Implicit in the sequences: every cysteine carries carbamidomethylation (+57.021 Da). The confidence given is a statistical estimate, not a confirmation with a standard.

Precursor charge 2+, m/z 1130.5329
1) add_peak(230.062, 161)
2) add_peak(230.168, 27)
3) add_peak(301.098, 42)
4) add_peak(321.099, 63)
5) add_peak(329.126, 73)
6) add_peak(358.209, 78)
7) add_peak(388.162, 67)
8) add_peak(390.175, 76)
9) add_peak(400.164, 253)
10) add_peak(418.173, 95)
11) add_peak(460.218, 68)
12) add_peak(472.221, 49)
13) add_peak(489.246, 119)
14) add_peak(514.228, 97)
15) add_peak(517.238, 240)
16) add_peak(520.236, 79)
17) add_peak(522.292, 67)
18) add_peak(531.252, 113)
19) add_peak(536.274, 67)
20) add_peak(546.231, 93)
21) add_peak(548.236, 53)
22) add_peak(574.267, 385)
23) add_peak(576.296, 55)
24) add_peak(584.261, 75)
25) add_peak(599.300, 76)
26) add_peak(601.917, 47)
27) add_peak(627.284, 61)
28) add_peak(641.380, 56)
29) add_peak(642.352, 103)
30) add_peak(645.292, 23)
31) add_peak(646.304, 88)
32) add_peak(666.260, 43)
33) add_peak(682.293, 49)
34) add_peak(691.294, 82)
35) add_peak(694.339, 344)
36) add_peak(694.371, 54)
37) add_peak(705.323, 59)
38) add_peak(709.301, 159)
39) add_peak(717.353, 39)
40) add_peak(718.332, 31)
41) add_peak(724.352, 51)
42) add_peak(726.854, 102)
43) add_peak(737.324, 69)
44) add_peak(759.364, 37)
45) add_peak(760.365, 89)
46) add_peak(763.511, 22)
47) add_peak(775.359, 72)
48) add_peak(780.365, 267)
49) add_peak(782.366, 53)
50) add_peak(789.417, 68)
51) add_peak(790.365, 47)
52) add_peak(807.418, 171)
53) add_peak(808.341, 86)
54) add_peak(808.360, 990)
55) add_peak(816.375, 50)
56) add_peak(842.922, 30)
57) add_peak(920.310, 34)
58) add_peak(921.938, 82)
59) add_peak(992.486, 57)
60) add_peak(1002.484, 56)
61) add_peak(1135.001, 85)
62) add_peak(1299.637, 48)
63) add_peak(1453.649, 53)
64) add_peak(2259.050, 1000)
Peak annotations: 329.126 -> b3-18, 400.164 -> b4-18, 418.173 -> b4, 489.246 -> a5, 517.238 -> b5, 522.292 -> y4, 574.267 -> b6, 627.284 -> b7-18, 645.292 -> b7, 694.339 -> y6, 718.332 -> y13-17^2+, 726.854 -> y13^2+, 780.365 -> a8, 789.417 -> y7-18, 790.365 -> b8-18, 807.418 -> y7, 808.360 -> b8, 921.938 -> y17^2+, 992.486 -> y19-17^2+, 1453.649 -> b14
Likeliest peptide: VCSAVGAYPGNDYVLGDDFLK (probable, 90%)
Mods: only the fixed ones
Mass error: -0.2 ppm
Matched intensity: 47%

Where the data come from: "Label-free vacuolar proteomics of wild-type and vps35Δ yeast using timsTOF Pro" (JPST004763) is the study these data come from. Species of origin: Saccharomyces cerevisiae. The sample: strain: BY4741; material: isolated vacuoles; genotype: vps35 deletion; time: stationary phase. Protein digestion was performed with trypsin. Analysis was carried out on timsTOF Pro.